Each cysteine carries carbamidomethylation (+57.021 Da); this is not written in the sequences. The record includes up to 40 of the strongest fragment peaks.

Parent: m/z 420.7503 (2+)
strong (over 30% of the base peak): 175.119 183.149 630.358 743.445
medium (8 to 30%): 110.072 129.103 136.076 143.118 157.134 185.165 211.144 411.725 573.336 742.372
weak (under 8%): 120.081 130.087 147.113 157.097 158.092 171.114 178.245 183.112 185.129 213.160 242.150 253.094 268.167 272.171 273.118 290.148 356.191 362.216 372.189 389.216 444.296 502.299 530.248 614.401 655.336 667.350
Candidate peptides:
1) PLGALVDR: 0.99
Molecular formula: C37H65N11O11
Monoisotopic mass: 839.4865 Da
Mass error: -0.5 ppm
Observed mass: 839.486 Da
Stretches of unproven order: none
Identified fragments: 143.12 [int. LG-CO], 157.13 [int. AL-CO], 158.09 [y1-NH3], 171.11 [int. LG], 175.12 [y1], 183.15 [a2], 185.13 [int. AL], 185.17 [int. LV-CO], 211.14 [b2], 213.16 [int. LV], 242.15 [int. LGA], 268.17 [b3], 273.12 [y2-NH3], 290.15 [y2], 372.19 [y3-NH3], 389.22 [y3], 502.30 [y4], 573.34 [y5], 630.36 [y6], 743.45 [y7]

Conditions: Taxonomy: Moorella thermoacetica ATCC 39073. Sample conditions: strain: ATCC 39073. The protease here was trypsin. These are HCD spectra acquired on Orbitrap Fusion Lumos.